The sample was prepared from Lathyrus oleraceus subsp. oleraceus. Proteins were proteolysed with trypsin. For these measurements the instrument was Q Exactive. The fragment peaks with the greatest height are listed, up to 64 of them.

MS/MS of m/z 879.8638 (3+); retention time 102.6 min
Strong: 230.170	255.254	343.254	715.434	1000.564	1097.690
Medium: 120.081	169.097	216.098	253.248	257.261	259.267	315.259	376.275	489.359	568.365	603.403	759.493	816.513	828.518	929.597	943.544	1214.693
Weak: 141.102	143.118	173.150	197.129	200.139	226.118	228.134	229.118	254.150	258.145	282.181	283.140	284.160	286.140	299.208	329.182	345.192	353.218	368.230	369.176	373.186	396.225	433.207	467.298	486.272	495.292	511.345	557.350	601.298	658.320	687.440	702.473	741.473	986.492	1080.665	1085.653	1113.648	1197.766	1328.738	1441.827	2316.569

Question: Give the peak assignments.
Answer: 120.081 (Imm-F); 141.102 (internal PA-CO); 169.097 (internal PA); 197.129 (internal VP); 200.139 (internal NI-CO); 216.098 (internal TN); 226.118 (internal PAG); 228.134 (internal NI); 229.118 (internal LD); 230.170 (intact tag); 282.181 (internal PAL); 286.140 (internal LDG); 315.259 (a1); 329.182 (internal ITN); 343.254 (b1); 373.186 (internal PAGF); 376.275 (y1); 396.225 (internal PALGG); 433.207 (internal GFLD); 486.272 (internal PAGFL); 489.359 (y2); 495.292 (internal PALGGV); 511.345 (b3); 568.365 (b4); 601.298 (internal PAGFLD); 603.403 (y3); 687.440 (a5); 702.473 (y4); 715.434 (b5); 759.493 (y5); 816.513 (y6); 828.518 (b6); 929.597 (y7); 943.544 (b7); 1000.564 (b8); 1080.665 (y9-NH3); 1085.653 (a9); 1097.690 (y9); 1113.648 (b9); 1214.693 (b10); 1328.738 (b11); 1441.827 (b12)

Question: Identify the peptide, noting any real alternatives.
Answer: (+229.16)-IPAGFLDGITNIVPALGGVNLK(+229.16)
ID confidence: very strong, 99%

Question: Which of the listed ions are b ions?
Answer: b1, b3, b4, b5, b6, b7, b8, b9, b10, b11 and b12.

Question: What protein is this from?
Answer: Isocitrate lyase (KIW84_036284, A0A9D4Y552, Pisum sativum), residues 450 to 471.